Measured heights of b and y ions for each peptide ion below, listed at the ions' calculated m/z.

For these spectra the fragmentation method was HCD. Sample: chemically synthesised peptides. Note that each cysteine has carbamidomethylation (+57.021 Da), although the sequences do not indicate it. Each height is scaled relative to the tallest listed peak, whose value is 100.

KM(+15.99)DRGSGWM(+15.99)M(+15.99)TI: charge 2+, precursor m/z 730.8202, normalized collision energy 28
233.150 46 y2
380.185 48 y3
527.220 22 y4
541.231 77 b9²⁺
547.266 22 b4
614.749 95 b10²⁺
665.273 100 b11²⁺
691.319 30 b6
713.300 22 y5
934.420 56 b8
1070.476 16 y9
1081.455 61 b9
1332.538 20 y11

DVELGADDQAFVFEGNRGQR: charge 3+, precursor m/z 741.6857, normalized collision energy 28
175.119 2 y1
215.103 33 b2
344.145 36 b3
360.199 1 y3
408.707 1 y7²⁺
457.229 4 b4
482.241 2 y8²⁺
514.251 2 b5
531.776 1 y9²⁺
585.288 1 b6
605.310 4 y10²⁺
640.828 5 y11²⁺
687.365 2 y6
704.858 15 y12²⁺
762.371 13 y13²⁺
819.885 22 y14²⁺
855.403 18 y15²⁺
883.914 100 y16²⁺
932.429 1 b17²⁺
940.456 38 y17²⁺
963.476 2 y8
1004.977 19 y18²⁺

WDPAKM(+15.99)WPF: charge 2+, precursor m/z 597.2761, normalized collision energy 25
166.086 1 y1
263.139 27 y2
302.114 20 b2
399.166 1 b3
446.723 100 y7²⁺
449.218 3 y3
466.210 1 b7²⁺
470.203 1 b4
504.236 2 y8²⁺
514.737 3 b8²⁺
596.254 1 y4
598.298 1 b5
724.349 3 y5
745.334 3 b6
795.386 3 y6
892.439 42 y7
931.413 9 b7
1007.466 4 y8

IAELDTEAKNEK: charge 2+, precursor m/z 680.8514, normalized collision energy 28
147.113 11 y1
185.128 74 b2
276.155 5 y2
314.171 79 b3
390.198 21 y3
410.214 3 y7²⁺
427.255 11 b4
467.727 6 y8²⁺
518.293 14 y4
524.269 33 y9²⁺
542.282 12 b5
543.277 3 b10²⁺
588.791 87 y10²⁺
607.799 1 b11²⁺
624.309 100 y11²⁺
643.330 3 b6
718.373 19 y6
772.372 4 b7
819.421 50 y7
843.409 3 b8
934.448 87 y8
971.504 2 b9
1047.532 53 y9
1085.547 3 b10
1176.574 42 y10
1214.590 7 b11
1247.611 16 y11

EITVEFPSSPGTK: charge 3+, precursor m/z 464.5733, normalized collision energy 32
147.113 65 y1
201.621 60 y4²⁺
243.134 59 b2
337.179 29 y7²⁺
344.182 65 b3
402.235 81 y4
443.250 22 b4
489.267 26 y5
572.293 40 b5
576.299 45 y6
673.352 100 y7
820.420 21 y8

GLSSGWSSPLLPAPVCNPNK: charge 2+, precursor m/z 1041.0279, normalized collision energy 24
147.113 16 y1
358.208 7 y3
472.251 5 y4
675.310 5 b7
762.342 13 b8
828.403 20 y7
955.975 10 y18²⁺
996.493 100 y9
1085.563 21 b11
1109.577 14 y10
1253.652 6 b13
1319.714 40 y12
1406.746 15 y13
1493.778 16 y14

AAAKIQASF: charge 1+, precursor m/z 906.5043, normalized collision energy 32
143.081 9 b2
166.086 3 y1
214.119 11 b3
253.118 5 y2
324.155 2 y3
342.214 44 b4
455.298 100 b5
583.356 30 b6
654.393 26 b7
693.393 12 y6
741.425 9 b8
764.430 5 y7

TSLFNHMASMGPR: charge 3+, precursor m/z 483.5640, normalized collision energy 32
175.119 7 y1
189.087 37 b2
272.172 9 y2
329.193 14 y3
443.705 51 y8²⁺
460.234 11 y4
500.726 34 y9²⁺
547.266 37 y5
574.260 40 y10²⁺
618.303 100 y6
630.802 45 y11²⁺
674.318 32 y12²⁺
749.343 84 y7
886.402 34 y8
1000.445 27 y9
1147.514 5 y10

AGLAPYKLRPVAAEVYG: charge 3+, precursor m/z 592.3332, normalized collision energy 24
239.103 32 y2
242.150 5 b3
313.187 6 b4
338.171 1 y3
410.240 1 b5
485.795 1 b9²⁺
573.303 1 b6
583.856 1 b11²⁺
619.374 1 b12²⁺
654.893 3 b13²⁺
701.398 1 b7
719.414 47 b14²⁺
731.906 1 y13²⁺
767.425 1 y14²⁺
768.948 100 b15²⁺
814.482 1 b8
850.480 2 b16²⁺
970.583 1 b9
1437.821 1 b14

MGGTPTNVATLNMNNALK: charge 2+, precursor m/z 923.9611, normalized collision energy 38
147.113 32 y1
189.069 44 b2
246.091 96 b3
260.197 32 y2
331.234 25 y3
347.138 22 b4
445.277 43 y4
559.320 50 y5
690.360 41 y6
758.350 6 b8
804.403 72 y7
917.487 43 y8
1018.535 71 y9
1089.572 100 y10
1188.641 22 y11
1302.683 19 y12
1403.731 6 y13
1500.784 7 y14

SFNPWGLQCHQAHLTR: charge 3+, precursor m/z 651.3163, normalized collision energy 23
175.119 3 y1
235.108 13 b2
349.151 6 b3
446.203 2 b4
511.751 2 y8²⁺
526.310 2 y4
632.322 3 y10²⁺
660.833 14 y11²⁺
753.873 11 y12²⁺
802.388 100 b7
802.399 100 y13²⁺
859.421 40 y14²⁺

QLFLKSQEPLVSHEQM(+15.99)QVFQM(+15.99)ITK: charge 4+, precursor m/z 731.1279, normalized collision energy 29
147.113 20 y1
242.150 24 b2
248.160 25 y2
361.245 12 y3
389.218 9 b3
392.207 10 y6²⁺
502.302 7 b4
508.280 17 y4
546.295 2 b14³⁺
579.288 4 y9²⁺
636.339 26 y5
637.993 7 b16³⁺
643.318 3 y10²⁺
649.994 19 y16³⁺
717.429 7 b6
776.368 8 y12²⁺
783.407 100 y6
805.411 5 b20³⁺
807.403 15 y20³⁺
818.938 4 b14²⁺
819.884 21 y13²⁺
845.098 5 y21³⁺
854.422 4 b21³⁺
869.419 28 y14²⁺
882.475 26 y7
882.968 3 b15²⁺
892.117 2 b22³⁺
894.121 21 y22³⁺
925.961 13 y15²⁺
931.815 4 y23³⁺
974.487 70 y16²⁺
1010.534 11 y8
1020.515 5 b17²⁺
1039.008 6 y17²⁺
1146.554 11 y19²⁺
1157.569 4 y9
1210.601 3 y20²⁺
1285.628 3 y10
1414.671 4 y11

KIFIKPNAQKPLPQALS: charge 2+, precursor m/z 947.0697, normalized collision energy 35
242.186 32 b2
389.255 54 b3
502.339 44 b4
515.282 100 y5
630.434 40 b5
725.419 28 y7
853.514 18 y8
894.548 7 b16²⁺
912.567 9 b8
1040.625 12 b9
1052.610 8 y10
1168.720 11 b10
1263.706 50 y12
1378.857 16 b12
1391.801 9 y13

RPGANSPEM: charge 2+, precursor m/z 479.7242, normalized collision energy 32
150.058 55 y1
254.161 5 b2
279.101 3 y2
292.151 12 b6²⁺
340.677 6 b7²⁺
376.154 19 y3
382.220 4 b4
405.199 3 b8²⁺
463.186 2 y4
496.263 21 b5
583.295 100 b6
680.347 2 b7
809.390 82 b8